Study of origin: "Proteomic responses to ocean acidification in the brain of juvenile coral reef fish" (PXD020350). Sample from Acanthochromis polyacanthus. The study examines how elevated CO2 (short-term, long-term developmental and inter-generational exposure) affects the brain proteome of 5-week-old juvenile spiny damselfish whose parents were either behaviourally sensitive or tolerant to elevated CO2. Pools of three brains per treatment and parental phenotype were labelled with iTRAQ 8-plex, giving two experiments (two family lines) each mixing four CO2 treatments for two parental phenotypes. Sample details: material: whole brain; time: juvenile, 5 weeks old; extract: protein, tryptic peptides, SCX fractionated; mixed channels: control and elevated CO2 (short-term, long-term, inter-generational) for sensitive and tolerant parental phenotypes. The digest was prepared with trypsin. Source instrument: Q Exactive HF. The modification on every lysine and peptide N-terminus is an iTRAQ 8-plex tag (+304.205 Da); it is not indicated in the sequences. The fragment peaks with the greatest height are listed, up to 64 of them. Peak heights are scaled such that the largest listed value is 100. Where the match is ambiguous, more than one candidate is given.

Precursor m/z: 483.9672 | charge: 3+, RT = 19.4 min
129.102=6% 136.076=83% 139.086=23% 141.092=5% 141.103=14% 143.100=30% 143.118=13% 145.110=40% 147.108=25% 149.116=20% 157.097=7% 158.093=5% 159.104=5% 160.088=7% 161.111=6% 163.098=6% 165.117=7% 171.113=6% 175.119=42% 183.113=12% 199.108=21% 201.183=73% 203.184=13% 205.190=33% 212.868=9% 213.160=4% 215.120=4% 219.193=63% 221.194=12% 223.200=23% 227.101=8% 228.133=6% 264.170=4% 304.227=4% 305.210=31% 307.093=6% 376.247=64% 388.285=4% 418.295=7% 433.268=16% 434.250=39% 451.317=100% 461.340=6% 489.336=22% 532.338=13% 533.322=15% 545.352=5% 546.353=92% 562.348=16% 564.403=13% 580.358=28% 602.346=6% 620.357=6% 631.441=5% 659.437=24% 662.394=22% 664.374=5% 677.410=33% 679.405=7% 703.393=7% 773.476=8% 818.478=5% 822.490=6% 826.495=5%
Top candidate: ALGLNPEK
P(correct): 99%
Matched intensity: 34%
Cleavages seen: 7 of 7
Neutral mass: 1448.880 Da
Peak labels:
451.317  y1
546.353  b3
376.247  b1
677.410  y3
305.210  intact tag
580.358  y2
659.437  b4
489.336  b2
562.348  y2-H2O
773.476  b5
461.340  a2
631.441  a4